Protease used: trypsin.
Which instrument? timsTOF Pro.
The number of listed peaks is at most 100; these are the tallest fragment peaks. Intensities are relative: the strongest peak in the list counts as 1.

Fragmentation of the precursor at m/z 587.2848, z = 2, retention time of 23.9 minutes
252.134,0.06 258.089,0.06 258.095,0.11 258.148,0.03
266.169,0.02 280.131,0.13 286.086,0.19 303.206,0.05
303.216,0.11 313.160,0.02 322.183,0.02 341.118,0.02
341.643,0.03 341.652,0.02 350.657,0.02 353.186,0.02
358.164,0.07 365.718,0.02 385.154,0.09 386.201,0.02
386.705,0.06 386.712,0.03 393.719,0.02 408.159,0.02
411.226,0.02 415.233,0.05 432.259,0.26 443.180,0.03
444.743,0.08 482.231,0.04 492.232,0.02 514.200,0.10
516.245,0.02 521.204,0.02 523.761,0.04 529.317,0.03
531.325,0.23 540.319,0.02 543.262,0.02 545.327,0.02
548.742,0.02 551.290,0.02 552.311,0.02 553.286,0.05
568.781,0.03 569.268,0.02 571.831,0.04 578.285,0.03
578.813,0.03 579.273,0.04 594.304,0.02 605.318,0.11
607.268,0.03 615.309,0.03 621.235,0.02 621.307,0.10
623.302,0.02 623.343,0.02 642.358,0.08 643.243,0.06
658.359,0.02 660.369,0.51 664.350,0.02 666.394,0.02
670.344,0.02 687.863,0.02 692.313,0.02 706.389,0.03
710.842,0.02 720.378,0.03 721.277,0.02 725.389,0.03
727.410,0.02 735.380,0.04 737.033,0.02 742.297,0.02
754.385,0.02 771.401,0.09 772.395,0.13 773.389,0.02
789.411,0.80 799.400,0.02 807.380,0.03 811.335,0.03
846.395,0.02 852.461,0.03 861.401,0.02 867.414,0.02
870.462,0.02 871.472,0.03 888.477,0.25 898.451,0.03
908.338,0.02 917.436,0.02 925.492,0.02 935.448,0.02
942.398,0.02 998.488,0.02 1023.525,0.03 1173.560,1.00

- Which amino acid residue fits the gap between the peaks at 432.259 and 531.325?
  Measured gap 99.066 versus residue mass 99.068: a match to valine (V).

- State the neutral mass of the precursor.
  1172.555 Da = 2 × (m/z − 1.00728).

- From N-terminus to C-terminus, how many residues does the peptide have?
  A total of 9 residues.

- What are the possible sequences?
  [-17.0265]-QC[+71.0371]VEEVEKR
Reliability: high

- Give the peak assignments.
  * 1173.560 = prec
* 789.411 = y6
* 660.369 = y5
* 432.259 = y3
* 888.477 = y7
* 531.325 = y4
* 286.086 = b2
* 772.395 = y6-17
* 303.216 = y2
* 514.200 = b4
* 771.401 = y6-18
* 385.154 = b3
* 642.358 = y5-18
* 444.743 = y7^2
* 358.164 = internal VEE
* 643.243 = b5
* 258.089 = a2
* 415.233 = y3-17
* 578.285 = prec-18^2
* 871.472 = y7-18 13C
* 870.462 = y7-18
* 386.201 = y6-18^2
* 266.169 = y4^2
* 742.297 = b6

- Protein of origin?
  Active breakpoint cluster region-related protein (ABR, Q12979), residues 666 to 674.